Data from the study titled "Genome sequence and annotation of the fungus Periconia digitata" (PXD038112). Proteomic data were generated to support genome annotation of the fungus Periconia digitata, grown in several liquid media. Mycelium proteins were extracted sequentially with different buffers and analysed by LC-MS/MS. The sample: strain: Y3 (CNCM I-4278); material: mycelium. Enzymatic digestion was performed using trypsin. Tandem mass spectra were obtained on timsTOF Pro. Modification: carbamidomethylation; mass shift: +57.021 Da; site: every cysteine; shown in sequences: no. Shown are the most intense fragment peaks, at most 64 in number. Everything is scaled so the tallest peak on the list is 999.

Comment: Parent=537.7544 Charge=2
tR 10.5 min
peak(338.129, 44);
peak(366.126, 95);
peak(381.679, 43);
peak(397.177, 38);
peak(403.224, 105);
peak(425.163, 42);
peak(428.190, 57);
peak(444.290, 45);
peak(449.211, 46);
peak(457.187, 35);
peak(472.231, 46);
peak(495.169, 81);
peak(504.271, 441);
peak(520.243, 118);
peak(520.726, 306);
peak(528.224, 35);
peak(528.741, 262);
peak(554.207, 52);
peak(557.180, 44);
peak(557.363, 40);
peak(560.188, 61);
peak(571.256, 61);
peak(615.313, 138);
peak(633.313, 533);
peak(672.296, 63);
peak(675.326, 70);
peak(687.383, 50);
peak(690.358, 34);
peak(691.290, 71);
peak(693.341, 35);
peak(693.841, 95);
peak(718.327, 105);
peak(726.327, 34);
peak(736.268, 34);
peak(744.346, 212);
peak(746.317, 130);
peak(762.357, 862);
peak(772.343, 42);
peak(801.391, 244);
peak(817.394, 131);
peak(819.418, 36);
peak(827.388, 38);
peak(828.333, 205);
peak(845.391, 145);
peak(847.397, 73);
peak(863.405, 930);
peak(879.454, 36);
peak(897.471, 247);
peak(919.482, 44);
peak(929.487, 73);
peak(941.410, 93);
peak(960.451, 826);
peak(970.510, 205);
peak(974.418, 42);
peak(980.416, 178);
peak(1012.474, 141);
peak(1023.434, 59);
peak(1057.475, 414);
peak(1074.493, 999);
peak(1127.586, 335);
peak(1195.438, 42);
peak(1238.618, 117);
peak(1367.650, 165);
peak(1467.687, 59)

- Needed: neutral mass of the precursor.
  From (m/z − 1.00728) × 2 we get 1073.494 Da.

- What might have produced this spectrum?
  NPTEETLDR
Reliability: 0.99

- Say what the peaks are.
  381.68 -> y6²⁺, 403.22 -> y3, 425.16 -> b4-NH3, 457.19 -> int. PTEE, 504.27 -> y4, 528.74 -> prec-H2O²⁺, 554.21 -> b5-NH3, 615.31 -> y5-H2O, 633.31 -> y5, 744.35 -> y6-H2O, 762.36 -> y6, 845.39 -> y7-H2O, 863.41 -> y7, 960.45 -> y8, 1074.49 -> prec

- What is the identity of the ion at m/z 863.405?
  At m/z 863.405: y7, corresponding to the last 7 residues (TEETLDR), charge 1+.

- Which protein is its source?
  Mob1/phocein (PDIGIT_LOCUS10574, A0A9W4XXB8), residues 499 to 507.

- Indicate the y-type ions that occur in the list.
  y3, y4, y5, y6, y7 and y8.